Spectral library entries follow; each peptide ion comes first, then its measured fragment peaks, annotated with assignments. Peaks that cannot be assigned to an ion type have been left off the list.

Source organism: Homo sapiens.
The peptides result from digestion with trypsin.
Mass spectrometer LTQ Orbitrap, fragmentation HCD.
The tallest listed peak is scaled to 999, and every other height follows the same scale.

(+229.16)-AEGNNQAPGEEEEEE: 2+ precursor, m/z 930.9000
-----
102.055; 69 = Imm-E
148.061; 117 = y1
230.170; 127 = intact tag
259.093; 474 = y2-H2O
273.214; 64 = a1
284.125; 354 = int PGE
301.208; 123 = b1
316.114; 83 = int GEE
388.136; 157 = y3-H2O
413.167; 376 = int PGEE
430.251; 106 = b2
517.177; 77 = y4-H2O
542.209; 302 = int PGEEE
601.317; 120 = b4
671.252; 226 = int PGEEEE
687.365; 83 = a5
715.360; 240 = b5
815.421; 177 = a6
826.384; 67 = b6-NH3
843.415; 900 = b6
886.459; 255 = a7
897.428; 134 = b7-NH3
914.454; 999 = b7
947.348; 321 = y8
-----
Estimated confidence: 0.99